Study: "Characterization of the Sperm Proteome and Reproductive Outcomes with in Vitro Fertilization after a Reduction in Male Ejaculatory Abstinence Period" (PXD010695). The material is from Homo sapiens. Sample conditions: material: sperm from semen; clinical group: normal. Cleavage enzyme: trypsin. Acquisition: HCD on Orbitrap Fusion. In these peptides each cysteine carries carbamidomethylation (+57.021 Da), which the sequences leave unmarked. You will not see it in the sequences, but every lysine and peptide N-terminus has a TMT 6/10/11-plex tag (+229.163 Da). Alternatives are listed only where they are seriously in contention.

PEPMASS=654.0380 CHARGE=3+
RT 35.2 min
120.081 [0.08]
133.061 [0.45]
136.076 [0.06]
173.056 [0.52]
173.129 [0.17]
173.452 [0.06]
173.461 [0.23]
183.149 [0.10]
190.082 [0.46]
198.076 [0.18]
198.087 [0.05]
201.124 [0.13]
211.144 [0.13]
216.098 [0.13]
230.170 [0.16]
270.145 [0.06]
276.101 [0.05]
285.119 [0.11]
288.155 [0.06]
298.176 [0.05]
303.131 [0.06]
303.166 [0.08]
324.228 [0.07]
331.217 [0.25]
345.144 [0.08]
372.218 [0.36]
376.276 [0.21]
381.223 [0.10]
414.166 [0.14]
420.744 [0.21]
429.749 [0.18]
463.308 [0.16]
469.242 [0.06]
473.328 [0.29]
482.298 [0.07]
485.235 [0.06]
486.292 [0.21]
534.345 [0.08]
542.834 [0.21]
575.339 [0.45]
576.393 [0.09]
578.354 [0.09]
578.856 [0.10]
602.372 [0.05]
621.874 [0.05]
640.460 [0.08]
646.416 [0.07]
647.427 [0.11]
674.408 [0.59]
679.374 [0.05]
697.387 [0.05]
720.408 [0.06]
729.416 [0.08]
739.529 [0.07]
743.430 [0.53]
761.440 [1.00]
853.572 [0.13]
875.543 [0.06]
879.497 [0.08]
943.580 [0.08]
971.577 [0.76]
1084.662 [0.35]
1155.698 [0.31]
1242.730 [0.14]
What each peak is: 133.061 [y1 +N]; 190.082 [y2 +G]; 303.166 [y3 +I]; 331.217 [b1 +T]; 575.339 [b3 +PF]; 674.408 [b4 +V]; 761.440 [b5 +S]; 971.577 [b7 +PL]; 1084.662 [b8 +L]; 1155.698 [b9 +A]; 1242.730 [b10 +S]; 173.056 [y2-NH3]; 743.430 [b5-H2O]; 646.416 [a4]; 943.580 [a7]; 173.129 [internal SL-CO]; 183.149 [internal PL-CO]; 198.087 [internal SQ-H2O]; 201.124 [internal SL]; 211.144 [internal PL]; 216.098 [internal SQ]; 270.145 [internal SLS-H2O]; 285.119 [internal SQS-H2O]; 288.155 [internal SLS]; 298.176 [internal SPL]; 303.131 [internal SQS]; 324.228 [internal PLL]; 482.298 [internal PLLAS]; 120.081 [immonium F]; 230.170 [whole tag]
Top candidate: TPFVSPLLASQSLSIGN
Confidence in the match: confident
Modified residues: only the fixed ones
Mass error: +2.1 ppm
Bonds covered: 11 of 16
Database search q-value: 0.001
Protein match: Acrosin-binding protein (ACRBP, Q8NEB7)
Protein positions: 402-418
Organism: Homo sapiens
Precursor neutral mass: 1959.092 Da
Stretches of unproven order: P2-F3, P6-L7, Q11-S14